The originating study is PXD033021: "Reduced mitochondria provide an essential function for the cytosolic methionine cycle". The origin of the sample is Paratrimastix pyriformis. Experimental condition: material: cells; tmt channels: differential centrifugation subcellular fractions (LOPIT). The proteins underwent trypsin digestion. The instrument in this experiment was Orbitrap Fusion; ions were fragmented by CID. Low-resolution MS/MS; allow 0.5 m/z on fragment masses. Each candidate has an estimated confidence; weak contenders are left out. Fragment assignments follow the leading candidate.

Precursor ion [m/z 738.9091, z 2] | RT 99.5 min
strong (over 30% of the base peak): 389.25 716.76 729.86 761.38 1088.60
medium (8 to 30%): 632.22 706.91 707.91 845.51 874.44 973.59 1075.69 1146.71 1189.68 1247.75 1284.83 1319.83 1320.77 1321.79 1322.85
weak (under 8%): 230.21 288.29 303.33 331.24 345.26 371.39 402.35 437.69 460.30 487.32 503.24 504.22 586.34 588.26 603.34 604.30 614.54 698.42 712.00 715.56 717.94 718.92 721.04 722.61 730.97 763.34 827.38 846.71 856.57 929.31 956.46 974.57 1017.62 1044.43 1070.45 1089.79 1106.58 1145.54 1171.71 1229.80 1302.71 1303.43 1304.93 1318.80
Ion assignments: 288.29 -> y2 | 389.25 -> y3 | 504.22 -> y4 | 603.34 -> y5 | 845.51 -> y7 | 1075.69 -> y9 | 1146.71 -> y10 | 331.24 -> b1 | 402.35 -> b2 | 503.24 -> b3 | 632.22 -> b4 | 761.38 -> b5 | 874.44 -> b6 | 973.59 -> b7 | 1088.60 -> b8 | 1189.68 -> b9 | 1302.71 -> b10 | 487.32 -> y4-NH3 | 586.34 -> y5-NH3 | 698.42 -> y6-H2O | 856.57 -> b6-H2O | 1171.71 -> b9-H2O | 1284.83 -> b10-H2O | 303.33 -> a1 | 729.86 -> precursor-H2O^2 | 1089.79 -> b8 isotope
Sequence: (+229.16)-TATEELVDTLR
Conf.: confident
Competing matches: none
Mass error: +0.1 ppm | Matched intensity: 65% | Cleavages seen: 10 of 10 | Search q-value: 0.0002 | Precursor neutral mass: 1475.804 Da | Stretches of unproven order: none